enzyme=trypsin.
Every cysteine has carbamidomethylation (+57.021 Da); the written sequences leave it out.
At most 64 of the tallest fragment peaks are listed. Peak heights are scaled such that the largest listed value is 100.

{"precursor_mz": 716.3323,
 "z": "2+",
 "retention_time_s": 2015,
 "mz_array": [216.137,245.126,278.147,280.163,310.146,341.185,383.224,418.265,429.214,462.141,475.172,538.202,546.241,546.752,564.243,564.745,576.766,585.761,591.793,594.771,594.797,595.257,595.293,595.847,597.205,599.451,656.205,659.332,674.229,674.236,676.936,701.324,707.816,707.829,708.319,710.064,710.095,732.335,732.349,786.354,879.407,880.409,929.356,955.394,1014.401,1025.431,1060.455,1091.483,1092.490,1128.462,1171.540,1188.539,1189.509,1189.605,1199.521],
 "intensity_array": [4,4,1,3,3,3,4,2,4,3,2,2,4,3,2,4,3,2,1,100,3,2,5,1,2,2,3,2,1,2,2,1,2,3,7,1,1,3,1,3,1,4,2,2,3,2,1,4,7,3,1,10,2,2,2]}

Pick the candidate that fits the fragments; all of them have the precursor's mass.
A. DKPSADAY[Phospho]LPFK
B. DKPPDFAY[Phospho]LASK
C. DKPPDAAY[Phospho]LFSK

B fits best.

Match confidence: firm
Annotated peaks: y4 = 418.27, y6 = 732.34, y7 = 879.41, y9 = 1091.48, y9++ = 546.24, y10 = 1188.54, y10++ = 594.77, b3 = 341.19, b8 = 1014.40, b9++ = 564.24, y10-H2O++ = 585.76, a2 = 216.14, parent-NH3++ = 707.82, internal FAY[Phospho] = 462.14, internal PDFAY[Phospho] = 674.23